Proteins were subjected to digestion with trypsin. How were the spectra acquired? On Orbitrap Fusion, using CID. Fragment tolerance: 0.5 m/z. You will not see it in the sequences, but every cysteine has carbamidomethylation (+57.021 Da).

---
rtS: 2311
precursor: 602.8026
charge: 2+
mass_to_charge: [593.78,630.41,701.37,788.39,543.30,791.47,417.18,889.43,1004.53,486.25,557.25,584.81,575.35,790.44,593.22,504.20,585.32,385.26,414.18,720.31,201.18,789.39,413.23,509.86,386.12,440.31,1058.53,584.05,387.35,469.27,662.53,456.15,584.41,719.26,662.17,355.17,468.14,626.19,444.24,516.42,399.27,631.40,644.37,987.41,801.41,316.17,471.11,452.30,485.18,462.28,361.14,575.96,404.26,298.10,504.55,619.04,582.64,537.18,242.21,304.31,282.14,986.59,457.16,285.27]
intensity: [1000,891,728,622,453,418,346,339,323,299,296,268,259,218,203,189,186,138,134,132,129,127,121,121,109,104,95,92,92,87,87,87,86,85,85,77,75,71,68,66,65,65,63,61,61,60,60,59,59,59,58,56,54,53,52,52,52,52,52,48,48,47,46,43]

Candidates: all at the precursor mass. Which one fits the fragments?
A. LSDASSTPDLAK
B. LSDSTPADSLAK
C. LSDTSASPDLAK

Option C, LSDTSASPDLAK.

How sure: confident, 99%
What each peak is: 543.30: y5, 630.41: y6, 701.37: y7, 788.39: y8, 889.43: y9, 1004.53: y10, 201.18: b2, 316.17: b3, 417.18: b4, 504.20: b5, 575.35: b6, 662.17: b7, 1058.53: b11, 986.59: y10-H2O, 298.10: b3-H2O, 399.27: b4-H2O, 486.25: b5-H2O, 557.25: b6-H2O, 644.37: b7-H2O, 593.78: p-H2O++, 631.40: y6 isotope, 789.39: y8 isotope